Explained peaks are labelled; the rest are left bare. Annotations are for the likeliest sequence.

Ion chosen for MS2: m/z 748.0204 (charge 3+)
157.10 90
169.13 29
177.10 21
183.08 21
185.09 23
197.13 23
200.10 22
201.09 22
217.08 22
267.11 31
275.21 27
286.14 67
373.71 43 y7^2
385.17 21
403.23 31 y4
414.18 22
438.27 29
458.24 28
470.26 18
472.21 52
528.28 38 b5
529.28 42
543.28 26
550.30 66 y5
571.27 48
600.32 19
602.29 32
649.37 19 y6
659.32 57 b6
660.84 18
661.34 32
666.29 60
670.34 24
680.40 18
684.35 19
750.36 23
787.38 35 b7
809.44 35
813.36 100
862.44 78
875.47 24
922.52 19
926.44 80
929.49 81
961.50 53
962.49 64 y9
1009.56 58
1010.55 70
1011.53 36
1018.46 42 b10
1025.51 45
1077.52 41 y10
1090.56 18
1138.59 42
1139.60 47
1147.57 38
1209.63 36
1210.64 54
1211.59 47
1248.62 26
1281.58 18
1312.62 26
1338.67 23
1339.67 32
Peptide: KAQEAMQSSGFDSEPVFNAAK, probability 99%
PTMs: none
Calculated monoisotopic mass: 2241.0372 Da
Cleavages seen: 10 of 20
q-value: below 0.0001
Probably mixed in: GVEAESIEELYKK/2 at m/z 747.89, with 157.10 b2; 275.21 y2; 286.14 b3; 438.27 y3; 680.40 y5; 809.44 y6; 922.52 y7; 1009.56 y8; 1138.59 y9; 1209.63 y10

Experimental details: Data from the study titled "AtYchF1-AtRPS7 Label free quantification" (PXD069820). Sample origin: Arabidopsis thaliana. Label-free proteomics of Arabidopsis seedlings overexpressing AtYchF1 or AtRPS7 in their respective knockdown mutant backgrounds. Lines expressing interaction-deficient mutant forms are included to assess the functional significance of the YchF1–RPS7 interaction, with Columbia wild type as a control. Conditions of this sample: material: whole seedlings; time: 11 days old. Proteolytic enzyme: trypsin. Spectra were recorded on Orbitrap Fusion Lumos using HCD fragmentation.